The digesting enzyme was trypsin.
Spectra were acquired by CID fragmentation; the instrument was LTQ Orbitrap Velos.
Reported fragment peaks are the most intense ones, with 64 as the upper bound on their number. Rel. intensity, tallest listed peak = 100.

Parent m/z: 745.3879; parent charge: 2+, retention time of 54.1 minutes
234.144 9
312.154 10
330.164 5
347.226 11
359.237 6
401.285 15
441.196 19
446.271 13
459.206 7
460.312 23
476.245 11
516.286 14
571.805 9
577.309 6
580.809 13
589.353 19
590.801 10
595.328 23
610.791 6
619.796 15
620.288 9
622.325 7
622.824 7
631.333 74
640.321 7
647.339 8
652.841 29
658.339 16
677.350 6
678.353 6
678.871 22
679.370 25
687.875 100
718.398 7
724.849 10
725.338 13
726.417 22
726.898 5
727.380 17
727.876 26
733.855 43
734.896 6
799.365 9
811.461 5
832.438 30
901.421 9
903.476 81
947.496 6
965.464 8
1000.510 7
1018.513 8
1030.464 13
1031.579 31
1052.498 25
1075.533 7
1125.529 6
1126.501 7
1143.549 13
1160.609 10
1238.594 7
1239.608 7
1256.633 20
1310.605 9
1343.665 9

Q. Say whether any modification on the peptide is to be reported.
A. Reportable modification: yes; deamidation on Q4 and deamidation on Q8.

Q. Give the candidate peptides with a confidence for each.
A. DLTQ[+0.9840]KANQ[+0.9840]ELLSK (98%)

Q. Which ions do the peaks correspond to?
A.
m/z 687.875: y(12)++
m/z 903.476: y(8)+
m/z 631.333: y(11)++
m/z 832.438: y(7)+
m/z 679.370: y(12)-H2O++ isotope
m/z 460.312: y(4)+
m/z 678.871: y(12)-H2O++
m/z 1256.633: b(11)+
m/z 441.196: b(4)-H2O+
m/z 589.353: y(5)+
m/z 658.339: b(6)+
m/z 516.286: y(9)++
m/z 1143.549: b(10)+
m/z 1030.464: b(9)+
m/z 580.809: y(10)++
m/z 347.226: y(3)+
m/z 312.154: b(3)-H2O+
m/z 1160.609: y(10)+
m/z 571.805: y(10)-H2O++
m/z 234.144: y(2)+
m/z 901.421: b(8)+
m/z 1343.665: b(12)+
m/z 640.321: b(6)-H2O+
m/z 1239.608: b(11)-NH3+
m/z 718.398: y(6)+
m/z 622.824: y(11)-NH3++
m/z 459.206: b(4)+
m/z 622.325: y(11)-H2O++
m/z 1125.529: b(10)-H2O+
m/z 330.164: b(3)+